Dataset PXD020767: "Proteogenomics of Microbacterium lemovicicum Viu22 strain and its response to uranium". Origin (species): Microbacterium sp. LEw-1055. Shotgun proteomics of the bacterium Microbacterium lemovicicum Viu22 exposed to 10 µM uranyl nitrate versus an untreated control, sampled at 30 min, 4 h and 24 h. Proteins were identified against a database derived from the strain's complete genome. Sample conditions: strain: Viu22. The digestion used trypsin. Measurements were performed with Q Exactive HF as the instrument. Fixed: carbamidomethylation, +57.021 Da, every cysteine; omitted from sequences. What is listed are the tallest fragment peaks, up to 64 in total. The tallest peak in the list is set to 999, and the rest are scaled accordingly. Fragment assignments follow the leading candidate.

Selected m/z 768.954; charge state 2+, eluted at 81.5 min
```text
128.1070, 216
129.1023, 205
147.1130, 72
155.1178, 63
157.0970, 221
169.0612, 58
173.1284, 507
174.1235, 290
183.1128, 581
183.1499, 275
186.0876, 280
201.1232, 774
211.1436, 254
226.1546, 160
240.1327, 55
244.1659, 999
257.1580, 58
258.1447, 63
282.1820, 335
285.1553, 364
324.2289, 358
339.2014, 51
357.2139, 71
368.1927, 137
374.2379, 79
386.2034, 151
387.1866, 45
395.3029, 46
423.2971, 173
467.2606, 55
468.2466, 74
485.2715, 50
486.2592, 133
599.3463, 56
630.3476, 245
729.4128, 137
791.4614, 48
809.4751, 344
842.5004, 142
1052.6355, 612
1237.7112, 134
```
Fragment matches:
mz,ion
129.1023,y1-H2O
147.1130,y1
157.0970,int VG
173.1284,a2
183.1128,b2-H2O
183.1499,int PI-CO
186.0876,int GQ
201.1232,b2
211.1436,int PI
226.1546,y2-H2O
240.1327,int TVG-H2O
244.1659,y2
258.1447,int TVG
282.1820,b3-H2O
285.1553,int VGQ
324.2289,int PIL
339.2014,b4-H2O
357.2139,b4
386.2034,int TVGQ
387.1866,int GTLD
423.2971,int PILV
467.2606,b5-H2O
468.2466,b5-NH3
485.2715,b5
630.3476,y6
729.4128,y7
791.4614,b8-NH3
842.5004,y8
1052.6355,y10
1237.7112,y12
Candidates:
- VTVGQPILVGTLDPK, firm, 99%
Modified residues: none
Source protein: DNA-directed RNA polymerase subunit beta' (rpoC, A0AAJ5VCT3)
Residues: 1078-1092
Residues whose order the peaks leave open: V1-T2, P6-I7, G10-D13